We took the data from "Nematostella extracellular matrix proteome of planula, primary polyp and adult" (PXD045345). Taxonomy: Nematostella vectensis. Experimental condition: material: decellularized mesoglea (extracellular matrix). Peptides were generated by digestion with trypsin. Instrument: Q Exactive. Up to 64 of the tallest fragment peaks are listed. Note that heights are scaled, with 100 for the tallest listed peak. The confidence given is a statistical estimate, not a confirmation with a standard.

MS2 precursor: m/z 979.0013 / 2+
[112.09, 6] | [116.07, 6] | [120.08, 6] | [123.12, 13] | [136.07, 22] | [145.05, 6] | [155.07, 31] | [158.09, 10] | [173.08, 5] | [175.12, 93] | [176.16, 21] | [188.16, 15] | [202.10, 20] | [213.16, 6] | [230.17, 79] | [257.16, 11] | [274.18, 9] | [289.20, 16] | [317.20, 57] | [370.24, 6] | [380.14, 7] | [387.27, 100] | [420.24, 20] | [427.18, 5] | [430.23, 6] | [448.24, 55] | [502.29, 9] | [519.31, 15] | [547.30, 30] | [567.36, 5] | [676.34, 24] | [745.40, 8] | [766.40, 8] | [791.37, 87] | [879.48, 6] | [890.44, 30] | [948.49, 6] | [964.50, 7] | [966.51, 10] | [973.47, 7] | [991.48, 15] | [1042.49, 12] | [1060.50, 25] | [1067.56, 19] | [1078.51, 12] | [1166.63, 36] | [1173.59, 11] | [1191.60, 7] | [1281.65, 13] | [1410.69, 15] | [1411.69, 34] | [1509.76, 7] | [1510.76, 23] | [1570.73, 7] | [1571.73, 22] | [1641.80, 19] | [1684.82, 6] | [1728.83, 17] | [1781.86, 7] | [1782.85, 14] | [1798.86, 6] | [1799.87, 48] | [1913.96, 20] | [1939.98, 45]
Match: (+229.16)-SMVEDVTSLYTDLVR
Probability: 0.90
Could also be: none
PTMs: a TMT 6/10/11-plex tag on the N-terminus; Chemical formula: C82[13C]4H142N19[15N]O29S; Mass error: -10.0 ppm; Explained intensity: 68%; Backbone bonds with an ion: 13 of 14; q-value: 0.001; Protein: Exocyst complex component 2 (NEMVEDRAFT_v1g247537, A7SUT6); Precursor neutral mass: 1955.988 Da; Stretches of unproven order: Y10-T11
Explained peaks: y3 (387.27) | y1 (175.12) | b5 (791.37) | intact tag (230.17) | b1 (317.20) | b2 (448.24) | y10 (1166.63) | b3 (547.30) | b6 (890.44) | b8-H2O (1060.50) | b4 (676.34) | immonium Y (136.07) | a2 (420.24) | y9 (1067.56) | a1 (289.20) | a3 (519.31) | b7 (991.48) | y12 (1410.69) | y11 (1281.65) | b8 (1078.51) | y2-NH3 (257.16) | b9-H2O (1173.59) | y1-NH3 (158.09) | y8 (966.51) | y2 (274.18) | y4 (502.29) | y6 (766.40) | b7-H2O (973.47) | b12 (1570.73) | y13 (1509.76) | b9 (1191.60) | int YTD (380.14) | immonium R-NH3 (112.09) | int LV (213.16) | y3-NH3 (370.24) | y8-H2O (948.49) | b2-H2O (430.23) | y7 (879.48)